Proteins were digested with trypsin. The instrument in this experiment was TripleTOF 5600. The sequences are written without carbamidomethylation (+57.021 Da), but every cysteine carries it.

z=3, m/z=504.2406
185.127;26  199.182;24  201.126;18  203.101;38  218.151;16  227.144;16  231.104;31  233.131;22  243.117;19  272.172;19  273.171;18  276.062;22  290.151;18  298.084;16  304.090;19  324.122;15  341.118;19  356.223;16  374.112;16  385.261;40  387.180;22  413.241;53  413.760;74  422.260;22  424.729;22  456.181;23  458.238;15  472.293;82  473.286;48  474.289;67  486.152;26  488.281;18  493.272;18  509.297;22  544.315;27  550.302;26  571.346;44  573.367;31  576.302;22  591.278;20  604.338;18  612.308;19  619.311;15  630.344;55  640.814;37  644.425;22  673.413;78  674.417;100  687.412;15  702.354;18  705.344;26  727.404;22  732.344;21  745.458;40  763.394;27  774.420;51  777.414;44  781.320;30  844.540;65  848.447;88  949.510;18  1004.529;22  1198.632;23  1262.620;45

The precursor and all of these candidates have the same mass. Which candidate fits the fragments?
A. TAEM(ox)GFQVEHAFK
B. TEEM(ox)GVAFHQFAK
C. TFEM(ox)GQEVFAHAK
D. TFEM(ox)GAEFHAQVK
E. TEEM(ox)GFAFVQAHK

Candidate B, TEEM(ox)GVAFHQFAK. How many b and y ions does each candidate match? 1 for A, 8 for B, 1 for C, 0 for D and 2 for E.

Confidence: almost certain
Identified fragments: {"201.126": "y(2)-NH3", "203.101": "a(2)", "218.151": "y(2)", "231.104": "b(2)", "424.729": "y(7)++", "493.272": "y(4)", "576.302": "y(10)++", "630.344": "y(5)", "640.814": "y(11)++", "705.344": "y(12)++", "777.414": "y(6)", "848.447": "y(7)", "1004.529": "y(9)", "1262.620": "y(11)-H2O"}